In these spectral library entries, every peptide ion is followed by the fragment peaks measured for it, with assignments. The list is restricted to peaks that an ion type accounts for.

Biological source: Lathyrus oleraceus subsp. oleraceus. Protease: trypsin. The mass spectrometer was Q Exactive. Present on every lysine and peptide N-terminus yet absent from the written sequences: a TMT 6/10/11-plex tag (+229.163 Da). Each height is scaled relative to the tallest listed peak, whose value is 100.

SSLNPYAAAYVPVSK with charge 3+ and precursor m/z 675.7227
- 1104.586 (5) b9
- 1033.550 (10) b8
- 962.515 (29) b7
- 945.487 (4) b7-17
- 934.521 (4) a7
- 921.563 (1) y6
- 891.475 (30) b6
- 874.448 (3) b6-17
- 863.479 (25) a6
- 846.461 (6) y14-17^2
- 758.497 (3) y5
- 728.414 (37) b5
- 711.383 (1) b5-17
- 659.429 (55) y4
- 641.417 (1) y4-18
- 631.361 (100) b4
- 603.366 (5) a4
- 562.376 (10) y3
- 517.318 (9) b3
- 489.323 (2) a3
- 463.308 (28) y2
- 404.234 (6) b2
- 403.197 (1) int PYAA
- 376.275 (13) y1
- 332.160 (6) int PYA
- 317.202 (2) b1
- 261.123 (4) int PY
- 235.108 (2) int YA
- 233.128 (12) int PY-28
- 230.170 (24) tag ion
- 207.113 (2) int YA-28
- 197.128 (3) int VP
- 169.133 (9) int VP-28
- 143.081 (1) int AA
- 136.076 (13) immonium Y
- 115.087 (1) int AA-28
Reliability: almost certain